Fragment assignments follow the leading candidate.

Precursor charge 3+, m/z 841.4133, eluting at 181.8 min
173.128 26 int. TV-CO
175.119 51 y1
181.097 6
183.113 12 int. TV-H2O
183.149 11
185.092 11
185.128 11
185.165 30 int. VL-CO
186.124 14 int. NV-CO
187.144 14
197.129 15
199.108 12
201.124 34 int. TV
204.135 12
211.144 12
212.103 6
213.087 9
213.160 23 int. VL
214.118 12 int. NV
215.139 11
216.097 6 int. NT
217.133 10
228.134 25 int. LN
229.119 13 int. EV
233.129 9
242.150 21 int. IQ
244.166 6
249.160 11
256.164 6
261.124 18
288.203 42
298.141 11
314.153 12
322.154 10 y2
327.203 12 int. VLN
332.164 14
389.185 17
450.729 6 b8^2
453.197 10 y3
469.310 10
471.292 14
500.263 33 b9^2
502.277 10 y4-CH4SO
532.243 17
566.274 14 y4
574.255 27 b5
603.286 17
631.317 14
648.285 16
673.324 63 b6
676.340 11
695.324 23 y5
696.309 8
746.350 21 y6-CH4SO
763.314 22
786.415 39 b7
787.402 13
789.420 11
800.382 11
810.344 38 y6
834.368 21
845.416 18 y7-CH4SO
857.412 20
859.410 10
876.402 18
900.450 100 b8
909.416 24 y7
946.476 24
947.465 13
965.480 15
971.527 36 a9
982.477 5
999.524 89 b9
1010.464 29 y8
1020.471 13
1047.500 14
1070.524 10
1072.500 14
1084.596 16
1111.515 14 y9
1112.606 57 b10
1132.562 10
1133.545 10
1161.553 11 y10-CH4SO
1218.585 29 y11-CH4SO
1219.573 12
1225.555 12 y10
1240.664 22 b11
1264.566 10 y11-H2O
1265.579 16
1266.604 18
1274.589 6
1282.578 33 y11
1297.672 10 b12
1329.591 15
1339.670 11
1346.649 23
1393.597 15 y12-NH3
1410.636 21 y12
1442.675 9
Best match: RSSNEVLNVIQGNTTVDELMM[Oxidation]R
Chance of being right: 0.90
Competing matches: RSSNEVLNVIQGNTTVDELM[Oxidation]MR (prob. 0.05)
Localization is not certain.
PTMs: oxidation on M21; Matched intensity: 59%; Backbone bonds with an ion: 17 of 21; From protein: FAS-associated factor 1 (FAF1, Q9UNN5); Location: 458-479; Order not shown by the fragments: R1-E5

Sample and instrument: Material from Homo sapiens was analysed. Sample conditions: material: cell line; strain: COV318. Digestion of the proteins employed trypsin. Dissociation method: HCD.